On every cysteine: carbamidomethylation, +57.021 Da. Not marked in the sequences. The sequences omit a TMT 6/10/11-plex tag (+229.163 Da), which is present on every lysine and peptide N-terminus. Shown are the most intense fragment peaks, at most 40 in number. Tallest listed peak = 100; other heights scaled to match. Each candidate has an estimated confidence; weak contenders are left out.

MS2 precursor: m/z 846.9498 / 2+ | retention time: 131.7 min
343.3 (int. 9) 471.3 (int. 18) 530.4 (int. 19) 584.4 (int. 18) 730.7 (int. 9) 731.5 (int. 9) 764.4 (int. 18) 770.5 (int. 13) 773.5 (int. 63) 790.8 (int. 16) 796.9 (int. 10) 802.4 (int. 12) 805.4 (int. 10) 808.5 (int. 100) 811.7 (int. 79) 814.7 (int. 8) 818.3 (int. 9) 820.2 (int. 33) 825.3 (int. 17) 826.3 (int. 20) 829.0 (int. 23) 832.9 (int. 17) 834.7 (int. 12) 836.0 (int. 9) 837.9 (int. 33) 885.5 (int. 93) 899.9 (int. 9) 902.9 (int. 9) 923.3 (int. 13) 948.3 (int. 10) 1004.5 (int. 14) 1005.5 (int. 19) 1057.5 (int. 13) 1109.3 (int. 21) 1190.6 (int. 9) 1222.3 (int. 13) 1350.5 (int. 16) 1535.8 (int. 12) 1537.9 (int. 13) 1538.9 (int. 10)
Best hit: LQIWDTAGQERF
Confidence: 0.55
Lower-ranked matches: IQLWDTAGQERF, 0.20; LQLWDTAGQERF, 0.20
Mass alone cannot separate the I and L versions.
Measured neutral mass: 1691.885 Da
Assignments (top candidate): 808.5 = y7, 885.5 = b5, 837.9 = precursor-H2O 2+, 1109.3 = y9, 764.4 = b11 2+, 471.3 = b2, 584.4 = b3, 1350.5 = y11, 923.3 = y8, 1057.5 = b7, 1222.3 = y10, 770.5 = b4, 343.3 = b1

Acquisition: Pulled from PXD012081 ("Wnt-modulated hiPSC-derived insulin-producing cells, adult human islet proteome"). The biological source of the sample is Homo sapiens. The sample: run type: fraction series; material: hiPSC-derived pancreatic endocrine cells and adult pancreatic islets (mixed in TMT pool); extract: basic pH reversed-phase peptide fraction. The protease here was trypsin. The instrument was Orbitrap Fusion, and the fragmentation method was CID. Fragments were measured at unit resolution, so match them within 0.5 m/z.